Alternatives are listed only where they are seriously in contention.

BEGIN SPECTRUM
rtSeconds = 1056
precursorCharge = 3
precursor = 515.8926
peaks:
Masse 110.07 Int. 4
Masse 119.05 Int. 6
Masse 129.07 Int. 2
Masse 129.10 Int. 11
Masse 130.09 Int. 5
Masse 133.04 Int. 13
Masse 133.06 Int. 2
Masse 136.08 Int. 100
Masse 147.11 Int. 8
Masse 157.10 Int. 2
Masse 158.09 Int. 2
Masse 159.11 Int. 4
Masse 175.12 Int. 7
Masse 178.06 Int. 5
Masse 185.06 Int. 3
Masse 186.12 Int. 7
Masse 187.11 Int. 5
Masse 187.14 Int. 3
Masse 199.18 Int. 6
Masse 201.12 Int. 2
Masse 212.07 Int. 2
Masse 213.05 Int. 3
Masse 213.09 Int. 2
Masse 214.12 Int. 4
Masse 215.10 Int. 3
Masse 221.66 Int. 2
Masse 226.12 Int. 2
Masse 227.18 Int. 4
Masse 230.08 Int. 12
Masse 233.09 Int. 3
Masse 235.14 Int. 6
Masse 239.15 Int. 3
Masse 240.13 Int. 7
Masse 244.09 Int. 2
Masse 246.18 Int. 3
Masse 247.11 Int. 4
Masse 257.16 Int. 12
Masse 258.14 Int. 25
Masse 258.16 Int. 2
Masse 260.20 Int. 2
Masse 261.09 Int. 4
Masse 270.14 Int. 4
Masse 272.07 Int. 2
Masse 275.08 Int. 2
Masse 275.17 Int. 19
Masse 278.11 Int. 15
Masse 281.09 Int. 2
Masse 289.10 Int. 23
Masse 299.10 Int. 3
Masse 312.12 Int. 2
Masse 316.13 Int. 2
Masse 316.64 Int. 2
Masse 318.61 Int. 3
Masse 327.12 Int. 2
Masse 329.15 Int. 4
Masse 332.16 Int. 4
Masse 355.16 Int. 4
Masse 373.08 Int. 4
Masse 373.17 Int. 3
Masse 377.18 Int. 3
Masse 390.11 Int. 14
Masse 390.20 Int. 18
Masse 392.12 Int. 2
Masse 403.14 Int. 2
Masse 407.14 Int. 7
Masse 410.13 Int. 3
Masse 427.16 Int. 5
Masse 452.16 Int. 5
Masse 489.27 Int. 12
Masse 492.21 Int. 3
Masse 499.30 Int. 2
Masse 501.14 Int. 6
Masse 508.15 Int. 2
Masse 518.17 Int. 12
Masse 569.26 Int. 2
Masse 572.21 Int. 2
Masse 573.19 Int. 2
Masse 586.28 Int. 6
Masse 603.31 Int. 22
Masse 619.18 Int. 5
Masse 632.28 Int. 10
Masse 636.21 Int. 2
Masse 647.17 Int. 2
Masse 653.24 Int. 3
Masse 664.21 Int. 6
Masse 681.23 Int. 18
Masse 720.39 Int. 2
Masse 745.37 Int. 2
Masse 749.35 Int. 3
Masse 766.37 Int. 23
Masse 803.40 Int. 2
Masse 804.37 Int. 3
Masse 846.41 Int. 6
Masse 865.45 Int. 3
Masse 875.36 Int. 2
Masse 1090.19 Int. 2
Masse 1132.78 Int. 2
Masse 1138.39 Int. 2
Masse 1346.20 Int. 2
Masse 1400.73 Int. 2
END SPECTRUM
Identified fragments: 147.11: y1, 275.17: y2, 390.20: y3, 489.27: y4, 603.31: y5, 766.37: y6, 865.45: y7, 230.08: b2, 390.11: b3, 518.17: b4, 681.23: b5, 129.10: y1-H2O, 130.09: y1-NH3, 257.16: y2-H2O, 258.14: y2-NH3, 373.17: y3-NH3, 586.28: y5-NH3, 749.35: y6-NH3, 212.07: b2-H2O, 213.05: b2-NH3, 373.08: b3-NH3, 501.14: b4-NH3, 664.21: b5-NH3, 653.24: a5, 186.12: int(NV-CO), 187.11: int(VD-CO), 214.12: int(NV), 215.10: int(VD), 244.09: int(DQ), 275.08: int(NC(cam)), 278.11: int(YN), 289.10: int(C(cam)Q), 329.15: int(NVD), 377.18: int(VYN), 403.14: int(NC(cam)Q), 452.16: int(C(cam)QY), 492.21: int(YNVD), 133.04: Imm-C(cam), 136.08: Imm-Y
Likeliest peptide: DNC(cam)QYVYNVDQK
Probability correct: 99%
Calculated mass: 1544.6566 Da
Explained intensity: 70%
Stretches of unproven order: D1-N2

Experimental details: The digesting enzyme was trypsin. The spectra were recorded on Q Exactive.